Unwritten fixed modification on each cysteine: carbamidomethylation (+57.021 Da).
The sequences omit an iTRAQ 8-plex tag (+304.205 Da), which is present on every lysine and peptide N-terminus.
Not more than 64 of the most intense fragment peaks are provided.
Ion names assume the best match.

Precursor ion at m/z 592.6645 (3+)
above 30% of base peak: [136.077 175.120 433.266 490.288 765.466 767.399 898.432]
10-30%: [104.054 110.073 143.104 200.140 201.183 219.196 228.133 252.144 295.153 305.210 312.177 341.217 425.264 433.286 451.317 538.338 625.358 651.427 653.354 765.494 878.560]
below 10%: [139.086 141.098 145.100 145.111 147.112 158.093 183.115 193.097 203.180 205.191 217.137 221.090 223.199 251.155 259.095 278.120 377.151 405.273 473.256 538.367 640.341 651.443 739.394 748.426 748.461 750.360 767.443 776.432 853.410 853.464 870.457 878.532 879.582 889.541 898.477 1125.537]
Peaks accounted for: 175.120 (y1); 312.177 (y2); 425.264 (y3); 538.338 (y4); 651.427 (y5); 765.466 (y6); 878.560 (y7); 433.266 (b1); 490.288 (b2); 653.354 (b3); 767.399 (b4); 898.432 (b5); 158.093 (y1-17); 295.153 (y2-17); 748.461 (y6-17); 750.360 (b4-17); 405.273 (a1); 625.358 (a3); 193.097 (int(GY-28)); 200.140 (int(LN-28)); 221.090 (int(GY)); 228.133 (int(LN)); 341.217 (int(LNL)); 104.054 (imm(M)); 110.073 (imm(H)); 136.077 (imm(Y)); 305.210 (intact tag)
Proposed sequence: QGYNMLNLLIHR [firm, 99%]
Elemental formula: C72[13C]7H130N23[15N]O20S
Theoretical neutral mass: 1774.9819 Da
Precursor error: -5.8 ppm
Backbone bonds with an ion: 11 of 11
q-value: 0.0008
Precursor neutral mass: 1774.972 Da
Residues the ladder does not order: none

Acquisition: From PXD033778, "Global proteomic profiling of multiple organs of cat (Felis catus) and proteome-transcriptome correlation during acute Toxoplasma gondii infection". Organism: Felis catus. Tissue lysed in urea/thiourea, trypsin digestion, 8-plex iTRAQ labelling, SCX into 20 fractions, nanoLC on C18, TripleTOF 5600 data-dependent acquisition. Digestion was done with trypsin. Spectrometer: TripleTOF 5600.